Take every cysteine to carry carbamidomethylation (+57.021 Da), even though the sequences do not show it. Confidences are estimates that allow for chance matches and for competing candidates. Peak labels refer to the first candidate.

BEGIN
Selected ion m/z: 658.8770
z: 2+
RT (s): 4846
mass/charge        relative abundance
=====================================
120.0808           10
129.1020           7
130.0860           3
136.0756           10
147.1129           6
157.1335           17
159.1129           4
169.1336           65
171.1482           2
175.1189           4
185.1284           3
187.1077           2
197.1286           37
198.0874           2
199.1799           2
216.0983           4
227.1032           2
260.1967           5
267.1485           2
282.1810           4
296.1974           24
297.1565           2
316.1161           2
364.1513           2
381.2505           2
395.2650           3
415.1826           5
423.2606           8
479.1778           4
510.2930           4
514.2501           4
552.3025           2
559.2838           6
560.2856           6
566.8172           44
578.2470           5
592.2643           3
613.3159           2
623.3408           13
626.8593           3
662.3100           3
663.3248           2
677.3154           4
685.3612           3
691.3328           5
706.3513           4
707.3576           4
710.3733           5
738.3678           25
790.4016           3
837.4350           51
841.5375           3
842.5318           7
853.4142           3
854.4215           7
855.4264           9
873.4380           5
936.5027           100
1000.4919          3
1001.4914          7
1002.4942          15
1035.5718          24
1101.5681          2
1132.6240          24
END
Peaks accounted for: y1-H2O 129.1020; y1-NH3 130.0860; imm Y 136.0756; y1 147.1129; a2 157.1335; internal PV-CO 169.1336; b2 185.1284; internal PV 197.1286; y2 260.1967; b3 282.1810; internal PVV 296.1974; internal DAE 316.1161; internal AEY 364.1513; b4 381.2505; internal PVVV 395.2650; internal VDAE 415.1826; y3 423.2606; internal DAEY 479.1778; internal PVVVD 510.2930; y4 552.3025; y10^2+ 566.8172; y5 623.3408; y6 738.3678; y7 837.4350; y8 936.5027; y9 1035.5718; y10 1132.6240
Proposed sequence: ALPVVVDAEYLK
ID confidence: 99%
Mods: none
Molecular formula: C62H101N13O18
Calculated mass: 1315.7388 Da
Error: +0.5 ppm
Explained intensity: 76%
Cleavages seen: 10 of 11
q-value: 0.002
Protein: L-ascorbate peroxidase (KIW84_073920, A0A9D4ZZP7)
Taxon: Pisum sativum
Precursor neutral mass: 1315.739 Da
Termini: one end was not made by the enzyme

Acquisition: The biological source of the sample is Lathyrus oleraceus. Recorded for this sample: material: chloroplast membrane fraction; extract: sucrose gradient membrane fraction, in-gel tryptic digest. Digestion was done with trypsin. Spectra were acquired on Orbitrap Eclipse.